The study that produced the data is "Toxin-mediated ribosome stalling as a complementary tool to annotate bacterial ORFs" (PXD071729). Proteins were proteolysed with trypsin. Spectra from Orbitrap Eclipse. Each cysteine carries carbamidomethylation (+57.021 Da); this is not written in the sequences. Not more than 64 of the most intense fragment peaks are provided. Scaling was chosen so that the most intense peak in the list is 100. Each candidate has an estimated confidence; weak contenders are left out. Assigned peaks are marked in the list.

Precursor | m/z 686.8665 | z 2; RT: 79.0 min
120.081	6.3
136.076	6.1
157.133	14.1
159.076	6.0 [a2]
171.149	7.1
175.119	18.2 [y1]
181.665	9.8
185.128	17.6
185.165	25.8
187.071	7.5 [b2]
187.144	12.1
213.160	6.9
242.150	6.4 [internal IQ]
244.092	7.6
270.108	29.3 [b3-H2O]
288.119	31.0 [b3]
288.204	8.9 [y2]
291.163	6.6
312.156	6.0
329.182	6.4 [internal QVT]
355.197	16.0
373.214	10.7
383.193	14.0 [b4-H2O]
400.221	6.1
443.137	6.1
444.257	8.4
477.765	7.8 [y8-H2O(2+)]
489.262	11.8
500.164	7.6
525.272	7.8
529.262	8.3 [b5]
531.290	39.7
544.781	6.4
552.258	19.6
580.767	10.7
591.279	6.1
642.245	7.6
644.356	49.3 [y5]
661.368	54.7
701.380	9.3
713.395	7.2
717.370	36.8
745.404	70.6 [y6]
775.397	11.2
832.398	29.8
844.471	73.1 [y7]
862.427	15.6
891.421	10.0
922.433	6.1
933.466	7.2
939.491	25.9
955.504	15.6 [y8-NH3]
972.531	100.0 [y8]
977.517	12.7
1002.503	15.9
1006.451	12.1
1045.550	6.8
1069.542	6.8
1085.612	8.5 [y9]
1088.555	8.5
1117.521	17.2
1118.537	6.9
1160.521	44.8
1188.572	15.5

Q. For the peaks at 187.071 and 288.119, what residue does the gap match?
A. The gap amounts to 101.048; the matching residue is threonine (T) at residue mass 101.048.

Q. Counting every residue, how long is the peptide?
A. A total of 12 residues.

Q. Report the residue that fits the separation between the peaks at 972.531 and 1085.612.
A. It works out to 113.081, which fits leucine or isoleucine (L/I) (residue mass 113.084).

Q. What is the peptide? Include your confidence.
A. ADTIQVTPQMLR
Certainty: almost certain, 99%
Probably mixed in: VIGPDDDPEFLR, charge 2, m/z 686.84; its peaks: b2 at 213.160, y5 at 661.368, y7 at 891.421, y8 at 1006.451, y10 at 1160.521